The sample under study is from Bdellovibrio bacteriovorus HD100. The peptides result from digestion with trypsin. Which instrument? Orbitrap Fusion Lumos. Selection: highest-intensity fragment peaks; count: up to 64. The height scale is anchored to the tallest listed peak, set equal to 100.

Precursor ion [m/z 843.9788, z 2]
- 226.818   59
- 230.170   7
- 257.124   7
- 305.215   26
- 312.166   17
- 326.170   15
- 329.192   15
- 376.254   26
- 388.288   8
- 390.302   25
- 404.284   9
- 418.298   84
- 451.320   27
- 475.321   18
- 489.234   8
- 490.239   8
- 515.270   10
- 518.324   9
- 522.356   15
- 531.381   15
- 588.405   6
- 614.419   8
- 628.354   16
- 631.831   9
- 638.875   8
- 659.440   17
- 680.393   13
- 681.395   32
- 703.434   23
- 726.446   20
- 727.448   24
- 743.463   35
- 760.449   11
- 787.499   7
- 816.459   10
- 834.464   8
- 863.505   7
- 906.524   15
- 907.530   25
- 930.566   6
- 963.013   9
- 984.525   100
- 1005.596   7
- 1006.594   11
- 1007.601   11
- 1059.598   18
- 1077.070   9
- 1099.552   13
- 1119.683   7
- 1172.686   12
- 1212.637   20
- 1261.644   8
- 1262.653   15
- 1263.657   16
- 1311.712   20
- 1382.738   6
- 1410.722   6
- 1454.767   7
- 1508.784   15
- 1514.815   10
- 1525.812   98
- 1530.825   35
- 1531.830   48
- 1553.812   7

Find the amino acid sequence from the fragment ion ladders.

Precursor m/z = 843.9788, charge = 2+, neutral mass = 1685.943 Da.

Series: y; read from: C-terminus; start: water plus a proton (19.018):
y 329.192: +310.174 = a gap, left open
y 515.270: +186.078 = W
y 628.354: +113.084 = L/I
y 984.525: +356.171 = a gap, left open
y 1099.552: +115.027 = D
y 1212.637: +113.085 = L/I
y 1311.712: +99.075 = V
The whole peptide (MH+) lies 375.24 above the last y ion, matching A with the terminal +304.21

b series, reading in from the N-terminus, initial value a proton (1.007):
b1 376.254: +375.247 = A with the terminal +304.21
b2 475.321: +99.067 = V
b3 588.405: +113.084 = L/I
b4 703.434: +115.029 = D
b5 760.449: +57.015 = G
b7 930.566: +170.117 = possibly A + V, or G + L/I (order not shown)
b8 1059.598: +129.032 = E
b9 1172.686: +113.088 = L/I

These steps get as far as (+304.21)-AVLDG(170.117 Da)ELW(310.174 Da), leaving the gaps open. L stands for leucine or isoleucine, which have the same mass.

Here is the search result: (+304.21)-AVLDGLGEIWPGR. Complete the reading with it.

170.117 Da is LG, whose residues add up to 170.106.
310.174 Da is PGR, whose residues add up to 310.175.
The whole peptide comes to 1685.943 Da, against 1685.943 measured.

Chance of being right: 0.99
Fragment ions: [(329.192, "y_3"), (515.270, "y_4"), (628.354, "y_5"), (984.525, "y_9"), (1099.552, "y_10"), (1212.637, "y_11"), (1311.712, "y_12"), (376.254, "b_1"), (475.321, "b_2"), (588.405, "b_3"), (703.434, "b_4"), (760.449, "b_5"), (930.566, "b_7"), (1059.598, "b_8"), (1172.686, "b_9"), (312.166, "y_3-NH3"), (305.215, "cleaved tag")]
Apparently also in the isolation window: (+304.21)-IPVEYVLFPDEGHGFAK(+304.21) (3+), giving y_1 451.320, y_2 522.356, b_3 614.419, y_4 726.446, b_4 743.463, y_5 863.505, b_5 906.524, b_6 1005.596, y_9 1261.644